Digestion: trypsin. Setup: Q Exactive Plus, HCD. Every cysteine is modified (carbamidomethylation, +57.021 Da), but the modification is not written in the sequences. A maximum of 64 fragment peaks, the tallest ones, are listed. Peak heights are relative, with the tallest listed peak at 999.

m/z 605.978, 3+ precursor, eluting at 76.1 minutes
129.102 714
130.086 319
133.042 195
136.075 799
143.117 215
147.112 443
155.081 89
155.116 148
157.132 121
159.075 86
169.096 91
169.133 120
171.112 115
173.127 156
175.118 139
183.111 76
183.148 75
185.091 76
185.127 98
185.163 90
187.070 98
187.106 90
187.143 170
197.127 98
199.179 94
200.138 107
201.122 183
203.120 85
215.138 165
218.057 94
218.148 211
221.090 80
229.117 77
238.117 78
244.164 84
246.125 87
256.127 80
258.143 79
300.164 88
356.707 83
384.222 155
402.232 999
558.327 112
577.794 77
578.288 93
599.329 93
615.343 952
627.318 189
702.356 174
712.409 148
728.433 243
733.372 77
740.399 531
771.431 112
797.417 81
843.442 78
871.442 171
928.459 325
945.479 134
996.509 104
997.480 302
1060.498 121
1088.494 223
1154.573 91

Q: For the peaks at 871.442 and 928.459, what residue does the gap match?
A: The match is glycine (G): gap 57.017, residue mass 57.021.

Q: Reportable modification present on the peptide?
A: Yes: deamidation on Q2.

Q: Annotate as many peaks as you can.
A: y1 +K 147.112 | y2 +A 218.148 | y4 +PS 402.232 | y6 +GV 558.327 | y7 +G 615.343 | y8 +I 728.433 | y10 +GC 945.479 | b7 627.318 | b8 +L 740.399 | b9 +M 871.442 | b10 +G 928.459 | b11 +C 1088.494 | y1-H2O 129.102 | y1-NH3 130.086 | y2-H2O 200.138 | y2-NH3 201.122 | y4-H2O 384.222 | a8 712.409 | a9 843.442 | a11 1060.498 | int. IG-CO 143.117 | int. SA 159.075 | int. VP-CO 169.133 | int. IG 171.112 | int. PS 185.091 | int. Q[Deamidated]G 187.070 | int. VP 197.127 | int. GC 218.057 | int. PSA-H2O 238.117 | int. PSA 256.127 | immonium C(cam) 133.042

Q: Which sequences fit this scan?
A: AQ[Deamidated]GGRGVLMGCIGGVPSAK (fairly high, 95%)

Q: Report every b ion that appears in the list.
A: b7, b8, b9, b10 and b11.

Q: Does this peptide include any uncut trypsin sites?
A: The missed-cleavage count is 1, with no cut after R5.